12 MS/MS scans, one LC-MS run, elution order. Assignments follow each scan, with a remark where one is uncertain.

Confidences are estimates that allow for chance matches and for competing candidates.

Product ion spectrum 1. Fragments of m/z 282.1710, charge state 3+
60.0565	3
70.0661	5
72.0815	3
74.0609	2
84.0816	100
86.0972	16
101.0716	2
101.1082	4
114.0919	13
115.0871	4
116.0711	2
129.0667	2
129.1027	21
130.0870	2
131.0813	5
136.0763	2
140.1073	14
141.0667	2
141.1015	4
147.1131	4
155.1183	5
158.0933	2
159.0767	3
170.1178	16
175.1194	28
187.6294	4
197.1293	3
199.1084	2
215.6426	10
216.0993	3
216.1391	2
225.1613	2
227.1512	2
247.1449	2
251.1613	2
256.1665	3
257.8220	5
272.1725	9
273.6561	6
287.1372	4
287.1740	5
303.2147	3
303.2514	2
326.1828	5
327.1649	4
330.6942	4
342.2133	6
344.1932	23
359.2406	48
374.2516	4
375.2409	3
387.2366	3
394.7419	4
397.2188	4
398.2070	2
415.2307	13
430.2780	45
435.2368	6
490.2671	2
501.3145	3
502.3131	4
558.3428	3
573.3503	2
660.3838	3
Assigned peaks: 175.12 y1, 359.24 y2, 430.28 y3, 215.64 y3^2, 501.31 y4, 251.16 y4^2, 287.17 b3, 344.19 b4, 415.23 b5, 158.09 y1-NH3, 342.21 y2-NH3, 199.11 b2-NH3, 326.18 b4-H2O, 327.16 b4-NH3, 397.22 b5-H2O, 398.21 b5-NH3, 101.11 a1, 387.24 a5, 216.10 internal SAG, 287.14 internal SAGA, 84.08 imm. K-NH3
Suggested sequence: KSAGAAK[Propionyl]R (very likely, 90%)
Calculated mass: 843.4927 Da
Source protein: Histone H1.4 (H1-4, P10412)
Protein positions: 26-33

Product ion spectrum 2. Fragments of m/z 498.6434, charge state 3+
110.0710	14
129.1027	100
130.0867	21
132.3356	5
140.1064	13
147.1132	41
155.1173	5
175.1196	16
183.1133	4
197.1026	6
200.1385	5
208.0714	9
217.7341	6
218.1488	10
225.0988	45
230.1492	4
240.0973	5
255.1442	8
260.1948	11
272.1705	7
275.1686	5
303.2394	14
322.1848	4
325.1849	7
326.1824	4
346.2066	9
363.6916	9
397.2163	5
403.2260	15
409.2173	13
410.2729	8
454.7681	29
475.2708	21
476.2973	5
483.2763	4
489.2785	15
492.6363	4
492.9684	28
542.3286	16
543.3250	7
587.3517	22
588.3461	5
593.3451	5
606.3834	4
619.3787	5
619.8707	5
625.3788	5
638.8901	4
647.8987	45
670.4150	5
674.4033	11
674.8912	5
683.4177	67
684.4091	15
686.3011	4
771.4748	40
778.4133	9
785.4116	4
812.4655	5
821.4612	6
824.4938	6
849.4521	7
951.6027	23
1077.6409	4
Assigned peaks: 147.11 y1, 218.15 y2, 346.21 y4, 542.33 y6, 670.42 y7, 951.60 y9, 476.30 y9^2, 619.38 y12^2, 647.90 y13^2, 683.42 y14^2, 200.14 b2, 543.33 b6, 272.17 b6^2, 824.49 b8, 638.89 b13^2, 674.40 b14^2, 129.10 y1-H2O, 130.09 y1-NH3, 674.89 y14-NH3^2, 183.11 b2-NH3, 397.22 b5-H2O, 492.64 p-H2O^3, 492.97 p-NH3^3, 325.18 internal PVGA, 410.27 internal KPK[Propionyl]
Suggested sequence: KAGGTKPK[Propionyl]KPVGAAK (very likely, 85%); another sequence or form (long shot, 15%)
Calculated mass: 1492.9089 Da
Source protein: Histone H1.2 (H1-2, P16403)
Protein positions: 122-136

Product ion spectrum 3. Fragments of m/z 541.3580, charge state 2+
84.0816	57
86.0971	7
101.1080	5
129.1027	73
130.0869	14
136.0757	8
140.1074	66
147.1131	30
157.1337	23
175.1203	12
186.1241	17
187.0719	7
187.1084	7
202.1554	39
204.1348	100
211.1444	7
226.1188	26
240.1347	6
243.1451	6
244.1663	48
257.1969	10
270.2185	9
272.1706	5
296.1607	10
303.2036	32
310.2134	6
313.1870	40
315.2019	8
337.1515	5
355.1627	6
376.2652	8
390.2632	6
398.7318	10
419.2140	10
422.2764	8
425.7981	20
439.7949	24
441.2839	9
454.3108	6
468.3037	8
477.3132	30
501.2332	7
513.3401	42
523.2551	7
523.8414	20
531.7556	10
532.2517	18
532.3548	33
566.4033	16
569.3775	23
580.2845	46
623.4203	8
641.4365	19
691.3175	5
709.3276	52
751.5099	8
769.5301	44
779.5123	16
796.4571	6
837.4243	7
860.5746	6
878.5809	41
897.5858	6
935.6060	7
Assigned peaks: 147.11 y1, 204.13 y2, 303.20 y3, 513.34 y5, 641.44 y6, 769.53 y7, 897.59 y8, 313.19 b2, 441.28 b3, 569.38 b4, 779.51 b6, 390.26 b6^2, 878.58 b7, 439.79 b7^2, 935.61 b8, 468.30 b8^2, 129.10 y1-H2O, 130.09 y1-NH3, 186.12 y2-H2O, 187.11 y2-NH3, 296.16 b2-NH3, 860.57 b7-H2O, 157.13 a1, 532.35 p-H2O^2, 211.14 internal PL, 257.20 internal KK, 310.21 internal PLV, 84.08 imm. K-NH3, 86.10 imm. L/I, 101.11 imm. K
Suggested sequence: K[Propionyl]QKKPLVGK (very likely, 90%)
Calculated mass: 1080.7019 Da
Source protein: Large ribosomal subunit protein uL4 (RPL4, P36578)
Protein positions: 391-399

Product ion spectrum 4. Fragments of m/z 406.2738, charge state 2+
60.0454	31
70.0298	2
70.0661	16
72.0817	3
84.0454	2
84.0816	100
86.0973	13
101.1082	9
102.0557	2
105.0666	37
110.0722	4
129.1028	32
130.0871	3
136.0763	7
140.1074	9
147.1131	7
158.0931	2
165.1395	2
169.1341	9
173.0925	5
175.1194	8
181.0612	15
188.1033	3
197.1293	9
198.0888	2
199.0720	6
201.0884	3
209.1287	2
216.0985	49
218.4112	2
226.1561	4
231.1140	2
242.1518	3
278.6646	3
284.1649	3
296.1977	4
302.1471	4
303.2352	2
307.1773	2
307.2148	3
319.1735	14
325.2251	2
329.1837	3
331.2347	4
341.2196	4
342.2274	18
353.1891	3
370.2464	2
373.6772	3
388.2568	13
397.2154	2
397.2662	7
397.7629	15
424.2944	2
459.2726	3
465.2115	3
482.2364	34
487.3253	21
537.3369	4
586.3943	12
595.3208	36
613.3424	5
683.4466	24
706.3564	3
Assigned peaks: 147.11 y1, 331.23 y2, 388.26 y3, 487.33 y4, 586.39 y5, 683.45 y6, 342.23 y6^2, 226.16 b2, 325.23 b3, 424.29 b4, 129.10 y1-H2O, 130.09 y1-NH3, 370.25 y3-H2O, 209.13 b2-NH3, 307.21 b3-H2O, 101.11 a1, 397.27 p-H2O^2, 397.76 p-NH3^2, 296.20 internal PVV, 341.22 internal VGK[Propionyl], 70.07 imm. P, 72.08 imm. V, 84.08 imm. K-NH3
Suggested sequence: KPVVGK[Propionyl]K (very likely, 90%)
Calculated mass: 810.5327 Da
Source protein: Large ribosomal subunit protein uL4 (RPL4, P36578)
Protein positions: 375-381

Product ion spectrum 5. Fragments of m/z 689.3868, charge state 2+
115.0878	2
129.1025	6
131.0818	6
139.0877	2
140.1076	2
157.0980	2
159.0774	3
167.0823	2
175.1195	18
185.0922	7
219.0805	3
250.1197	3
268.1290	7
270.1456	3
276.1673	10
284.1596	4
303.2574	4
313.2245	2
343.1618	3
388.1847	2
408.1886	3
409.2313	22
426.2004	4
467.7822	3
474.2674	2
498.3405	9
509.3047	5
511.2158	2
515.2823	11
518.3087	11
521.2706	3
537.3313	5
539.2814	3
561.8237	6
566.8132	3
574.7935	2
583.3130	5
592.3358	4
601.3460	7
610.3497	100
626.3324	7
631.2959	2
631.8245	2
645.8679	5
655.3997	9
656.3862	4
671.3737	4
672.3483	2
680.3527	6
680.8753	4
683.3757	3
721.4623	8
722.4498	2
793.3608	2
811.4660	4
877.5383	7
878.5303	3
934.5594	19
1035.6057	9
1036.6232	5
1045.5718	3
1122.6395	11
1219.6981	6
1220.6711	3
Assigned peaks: 175.12 y1, 409.23 y3, 537.33 y4, 877.54 y7, 934.56 y8, 467.78 y8^2, 1035.61 y9, 518.31 y9^2, 1122.64 y10, 561.82 y10^2, 1219.70 y11, 610.35 y11^2, 645.87 y12^2, 159.08 b2, 343.16 b4, 509.30 y9-H2O^2, 601.35 y11-H2O^2, 426.20 b5-H2O, 131.08 a2, 680.88 p-NH3^2, 129.10 internal GV-CO, 157.10 internal GV, 167.08 internal PS-H2O, 185.09 internal PS, 313.22 internal K[Propionyl]K
Suggested sequence: SAPSTGGVK[Propionyl]KPHR (likely, 80%); another sequence or form (long shot, 20%)

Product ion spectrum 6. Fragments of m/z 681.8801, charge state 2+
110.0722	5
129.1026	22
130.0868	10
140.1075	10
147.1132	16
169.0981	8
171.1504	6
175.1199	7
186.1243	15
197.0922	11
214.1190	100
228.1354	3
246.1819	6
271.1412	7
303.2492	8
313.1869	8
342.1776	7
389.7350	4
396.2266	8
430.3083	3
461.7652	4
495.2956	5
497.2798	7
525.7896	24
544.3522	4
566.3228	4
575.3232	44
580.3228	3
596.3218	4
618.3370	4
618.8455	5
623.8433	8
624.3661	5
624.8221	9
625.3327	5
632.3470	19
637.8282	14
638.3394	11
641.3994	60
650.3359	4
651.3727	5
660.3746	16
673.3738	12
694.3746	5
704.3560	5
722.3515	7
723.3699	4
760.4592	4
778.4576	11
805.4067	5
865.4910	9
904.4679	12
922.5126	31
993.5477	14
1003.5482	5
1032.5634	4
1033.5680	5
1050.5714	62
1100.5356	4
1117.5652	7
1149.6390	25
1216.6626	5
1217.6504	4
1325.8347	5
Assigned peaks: 147.11 y1, 246.18 y2, 430.31 y3, 544.35 y4, 641.40 y5, 778.46 y6, 389.74 y6^2, 865.49 y7, 922.51 y8, 461.77 y8^2, 993.55 y9, 497.28 y9^2, 1050.57 y10, 525.79 y10^2, 1149.64 y11, 575.32 y11^2, 632.35 y12^2, 214.12 b2, 313.19 b3, 722.35 b8, 1117.57 b11, 129.10 y1-H2O, 130.09 y1-NH3, 624.37 y5-NH3, 1032.56 y10-H2O, 566.32 y11-H2O^2, 197.09 b2-NH3, 704.36 b8-H2O, 186.12 a2, 673.37 p-NH3^2, 228.14 internal VGA, 271.14 internal NVG, 342.18 internal NVGA, 396.23 internal PNK[Propionyl], 495.30 internal PNK[Propionyl]V, 110.07 imm. H, 1033.57 y10-H2O M+1
Suggested sequence: VNVGAGSHPNK[Propionyl]VK (very likely, 90%)
Calculated mass: 1361.7415 Da
Source protein: Filamin-A (FLNA, P21333)
Protein positions: 761-773

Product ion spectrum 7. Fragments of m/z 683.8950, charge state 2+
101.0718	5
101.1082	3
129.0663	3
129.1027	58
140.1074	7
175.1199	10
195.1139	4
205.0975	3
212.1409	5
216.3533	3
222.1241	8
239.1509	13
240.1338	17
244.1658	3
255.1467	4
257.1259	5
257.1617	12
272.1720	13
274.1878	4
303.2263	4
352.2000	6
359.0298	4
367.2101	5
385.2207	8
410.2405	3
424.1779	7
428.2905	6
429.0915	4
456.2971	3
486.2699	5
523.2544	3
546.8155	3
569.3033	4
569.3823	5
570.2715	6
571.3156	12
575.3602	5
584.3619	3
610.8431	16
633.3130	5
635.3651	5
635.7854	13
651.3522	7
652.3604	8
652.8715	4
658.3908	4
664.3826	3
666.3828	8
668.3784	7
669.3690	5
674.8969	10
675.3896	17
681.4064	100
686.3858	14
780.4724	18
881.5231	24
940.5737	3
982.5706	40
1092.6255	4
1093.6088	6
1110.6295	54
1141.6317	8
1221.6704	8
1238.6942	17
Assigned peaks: 175.12 y1, 272.17 y2, 456.30 y3, 681.41 y5, 780.47 y6, 881.52 y7, 982.57 y8, 1110.63 y9, 1238.69 y10, 257.16 b2, 385.22 b3, 486.27 b4, 686.39 b6, 255.15 y2-NH3, 664.38 y5-NH3, 1092.63 y9-H2O, 1093.61 y9-NH3, 546.82 y9-H2O^2, 1221.67 y10-NH3, 610.84 y10-H2O^2, 239.15 b2-H2O, 240.13 b2-NH3, 367.21 b3-H2O, 569.30 b5-H2O, 668.38 b6-H2O, 101.11 a1, 658.39 a6, 674.90 p-H2O^2, 675.39 p-NH3^2, 257.13 internal QQ, 410.24 internal PQK[Propionyl], 101.07 imm. Q
Suggested sequence: KQQTTVPQK[Propionyl]PR (very likely, 90%)
Calculated mass: 1365.7728 Da
Source protein: Polymerase delta-interacting protein 3 (POLDIP3, Q9BY77)
Protein positions: 102-112

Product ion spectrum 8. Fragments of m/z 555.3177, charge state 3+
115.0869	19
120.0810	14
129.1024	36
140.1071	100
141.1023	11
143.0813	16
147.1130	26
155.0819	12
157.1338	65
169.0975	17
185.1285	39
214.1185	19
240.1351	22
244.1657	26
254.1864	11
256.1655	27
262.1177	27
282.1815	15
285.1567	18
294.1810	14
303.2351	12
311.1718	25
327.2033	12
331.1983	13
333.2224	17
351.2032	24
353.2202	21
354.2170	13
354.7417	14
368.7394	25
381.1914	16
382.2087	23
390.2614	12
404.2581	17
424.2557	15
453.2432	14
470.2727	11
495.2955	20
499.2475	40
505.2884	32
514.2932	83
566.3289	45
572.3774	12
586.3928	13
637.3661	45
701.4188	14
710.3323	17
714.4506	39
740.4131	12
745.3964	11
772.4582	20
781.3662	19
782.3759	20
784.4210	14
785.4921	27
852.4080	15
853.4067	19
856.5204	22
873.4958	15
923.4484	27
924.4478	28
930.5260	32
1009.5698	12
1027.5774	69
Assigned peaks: 147.11 y1, 244.17 y2, 331.20 y3, 572.38 y5, 701.42 y6, 772.46 y7, 930.53 y9, 1027.58 y10, 514.29 y10^2, 740.41 y16^2, 185.13 b1, 282.18 b2, 353.22 b3, 424.26 b4, 495.30 b5, 566.33 b6, 637.37 b7, 129.10 y1-H2O, 1009.57 y10-H2O, 505.29 y10-H2O^2, 157.13 a1, 254.19 a2, 115.09 internal AA-CO, 141.10 internal PA-CO, 143.08 internal AA, 155.08 internal PG, 169.10 internal PA, 214.12 internal AAA, 240.14 internal PAA, 285.16 internal AAAA, 311.17 internal PAAA, 382.21 internal PAAAA, 453.24 internal PAAAAA
Suggested sequence: [Propionyl]-KPAAAAAPGTAEKLSPK (toss-up, 50%); K[Propionyl]PAAAAAPGTAEKLSPK (toss-up, 40%)
Source protein: Serpin H1 (SERPINH1, P50454)
Protein positions: 23-39

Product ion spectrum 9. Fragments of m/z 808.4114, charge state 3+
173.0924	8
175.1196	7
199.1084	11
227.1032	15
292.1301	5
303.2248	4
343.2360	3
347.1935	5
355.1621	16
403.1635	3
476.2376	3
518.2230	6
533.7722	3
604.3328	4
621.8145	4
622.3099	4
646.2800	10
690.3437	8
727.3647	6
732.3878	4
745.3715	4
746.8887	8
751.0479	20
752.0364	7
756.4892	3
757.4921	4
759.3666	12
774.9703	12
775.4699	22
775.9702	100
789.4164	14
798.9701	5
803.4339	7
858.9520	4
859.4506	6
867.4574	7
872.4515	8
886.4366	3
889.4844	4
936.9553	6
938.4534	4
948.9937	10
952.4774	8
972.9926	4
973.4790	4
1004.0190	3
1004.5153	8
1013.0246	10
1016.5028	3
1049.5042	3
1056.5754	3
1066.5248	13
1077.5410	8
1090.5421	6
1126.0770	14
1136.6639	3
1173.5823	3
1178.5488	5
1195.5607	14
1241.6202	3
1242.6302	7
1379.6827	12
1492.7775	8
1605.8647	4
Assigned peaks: 347.19 y3, 476.24 y4, 604.33 y5, 732.39 y6, 789.42 y7, 952.48 y8, 1066.52 y9, 533.77 y9^2, 1195.56 y10, 1379.68 y11, 690.34 y11^2, 1492.78 y12, 746.89 y12^2, 1605.86 y13, 803.43 y13^2, 867.46 y14^2, 948.99 y15^2, 1013.02 y16^2, 1077.54 y17^2, 1126.08 y18^2, 751.05 y18^3, 173.09 b2, 1049.50 y9-NH3, 1178.55 y10-NH3, 858.95 y14-NH3^2, 1004.02 y16-H2O^2, 1004.52 y16-NH3^2, 727.36 b12-H2O^2, 355.16 internal PEQ, 518.22 internal PEQY, 759.37 internal PEQYQI, 859.45 y14-NH3^2 M+1
Suggested sequence: ATPEQYQILK[Propionyl]ENYGQKEAEK (very likely, 90%)
Calculated mass: 2422.2016 Da
Source protein: Farnesyl pyrophosphate synthase (FDPS, P14324)
Protein positions: 344-363

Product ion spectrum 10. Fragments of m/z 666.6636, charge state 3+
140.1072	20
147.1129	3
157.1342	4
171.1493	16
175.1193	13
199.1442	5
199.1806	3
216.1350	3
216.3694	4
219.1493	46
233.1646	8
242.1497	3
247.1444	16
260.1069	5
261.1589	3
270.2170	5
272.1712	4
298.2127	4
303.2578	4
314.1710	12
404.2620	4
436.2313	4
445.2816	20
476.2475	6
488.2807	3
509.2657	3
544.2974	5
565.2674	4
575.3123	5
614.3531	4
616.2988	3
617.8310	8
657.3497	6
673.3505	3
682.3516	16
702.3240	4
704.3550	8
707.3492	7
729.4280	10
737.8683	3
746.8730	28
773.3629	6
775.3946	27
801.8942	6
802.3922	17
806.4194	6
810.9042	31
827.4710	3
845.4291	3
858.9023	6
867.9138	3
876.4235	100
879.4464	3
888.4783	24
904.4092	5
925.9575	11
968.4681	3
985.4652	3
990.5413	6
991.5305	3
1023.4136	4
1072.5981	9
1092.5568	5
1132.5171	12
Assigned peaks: 175.12 y1, 488.28 y4, 729.43 y6, 544.30 y9^2, 617.83 y10^2, 682.35 y11^2, 746.87 y12^2, 810.90 y13^2, 876.42 y14^2, 925.96 y15^2, 247.14 b2, 673.35 y11-H2O^2, 737.87 y12-H2O^2, 801.89 y13-H2O^2, 802.39 y13-NH3^2, 867.91 y14-NH3^2, 219.15 a2, 242.15 internal GK[Propionyl], 260.11 internal MQ, 314.17 internal ALE
Suggested sequence: FVMQEEFSRDGK[Propionyl]ALER (very likely, 85%); another sequence or form (long shot, 15%)
Calculated mass: 1996.9677 Da
Source protein: Protein disulfide-isomerase A3 (PDIA3, P30101)
Protein positions: 336-351

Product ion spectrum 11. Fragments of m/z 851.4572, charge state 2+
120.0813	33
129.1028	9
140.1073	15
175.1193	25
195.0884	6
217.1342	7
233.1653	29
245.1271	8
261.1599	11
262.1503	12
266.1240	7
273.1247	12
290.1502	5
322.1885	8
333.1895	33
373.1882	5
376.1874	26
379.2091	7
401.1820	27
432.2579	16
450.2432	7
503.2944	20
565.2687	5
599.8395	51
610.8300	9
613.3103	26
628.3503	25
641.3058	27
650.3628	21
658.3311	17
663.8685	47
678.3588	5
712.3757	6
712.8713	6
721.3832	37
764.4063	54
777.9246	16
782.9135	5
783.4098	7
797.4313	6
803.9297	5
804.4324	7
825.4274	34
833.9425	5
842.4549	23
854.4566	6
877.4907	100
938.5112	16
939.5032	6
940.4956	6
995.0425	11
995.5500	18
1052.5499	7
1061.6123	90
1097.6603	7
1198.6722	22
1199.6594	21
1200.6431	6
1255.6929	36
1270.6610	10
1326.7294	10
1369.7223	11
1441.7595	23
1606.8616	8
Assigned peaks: 175.12 y1, 262.15 y2, 333.19 y3, 432.26 y4, 503.29 y5, 650.36 y6, 764.41 y7, 877.49 y8, 1061.61 y9, 1198.67 y10, 599.84 y10^2, 1255.69 y11, 628.35 y11^2, 1326.73 y12, 663.87 y12^2, 1441.76 y13, 721.38 y13^2, 777.92 y14^2, 261.16 b2, 376.19 b3, 641.31 b6, 825.43 b7, 938.51 b8, 1052.55 b9, 1270.66 b11, 1369.72 b12, 245.13 y2-NH3, 712.87 y13-NH3^2, 712.38 b13-NH3^2, 233.17 a2, 613.31 a6, 797.43 a7, 842.45 p-H2O^2, 195.09 internal GH, 266.12 internal AGH, 322.19 internal HK[Propionyl], 379.21 internal GHK[Propionyl], 450.24 internal AGHK[Propionyl], 120.08 imm. F
Suggested sequence: FLDAGHK[Propionyl]LNFAVASR (very likely, 90%)
Calculated mass: 1700.8998 Da
Source protein: Protein disulfide-isomerase A3 (PDIA3, P30101)
Protein positions: 290-304

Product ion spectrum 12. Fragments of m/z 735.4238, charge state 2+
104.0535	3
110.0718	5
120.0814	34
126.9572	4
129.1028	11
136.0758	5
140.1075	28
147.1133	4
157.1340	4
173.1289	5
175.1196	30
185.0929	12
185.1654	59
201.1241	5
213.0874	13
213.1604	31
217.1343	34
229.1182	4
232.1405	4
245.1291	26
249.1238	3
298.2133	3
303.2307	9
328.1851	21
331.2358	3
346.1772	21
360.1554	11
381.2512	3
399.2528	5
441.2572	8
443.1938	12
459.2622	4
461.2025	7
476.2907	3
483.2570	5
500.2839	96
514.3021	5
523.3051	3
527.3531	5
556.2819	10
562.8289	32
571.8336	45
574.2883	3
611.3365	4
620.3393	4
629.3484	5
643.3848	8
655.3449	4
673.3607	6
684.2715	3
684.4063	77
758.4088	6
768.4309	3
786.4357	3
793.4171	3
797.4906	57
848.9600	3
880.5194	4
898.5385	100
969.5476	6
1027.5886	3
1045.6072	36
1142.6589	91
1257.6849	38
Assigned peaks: 175.12 y1, 500.28 y4, 684.41 y5, 797.49 y6, 399.25 y6^2, 898.54 y7, 1045.61 y8, 523.31 y8^2, 1142.66 y9, 571.83 y9^2, 1257.68 y10, 629.35 y10^2, 213.16 b2, 328.19 b3, 673.36 b6, 786.44 b7, 483.26 y4-NH3, 880.52 y7-H2O, 441.26 y7-NH3^2, 1027.59 y8-H2O, 514.30 y8-H2O^2, 562.83 y9-H2O^2, 620.34 y10-H2O^2, 655.34 b6-H2O, 768.43 b7-H2O, 185.17 a2, 185.09 internal DP-CO, 201.12 internal LD-CO, 213.09 internal DP, 217.13 internal PF-CO, 229.12 internal LD, 245.13 internal PF, 249.12 internal FT, 298.21 internal IK[Propionyl], 346.18 internal PFT, 360.16 internal DPF, 459.26 internal PFTI, 461.20 internal DPFT, 643.38 internal PFTIK[Propionyl], 120.08 imm. F
Suggested sequence: VLDPFTIK[Propionyl]PLDR (very likely, 90%)
Calculated mass: 1468.8290 Da
Source protein: Transketolase (TKT, P29401)
Protein positions: 531-542

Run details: Organism of origin: Homo sapiens. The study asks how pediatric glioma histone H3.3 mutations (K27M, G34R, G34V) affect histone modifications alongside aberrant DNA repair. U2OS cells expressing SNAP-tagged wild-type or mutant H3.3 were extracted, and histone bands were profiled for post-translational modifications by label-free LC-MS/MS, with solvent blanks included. Recorded for this sample: strain: U2OS; material: cells (histone gel bands from total extract). The protease used was trypsin. Spectra from Q Exactive HF, fragmentation method HCD.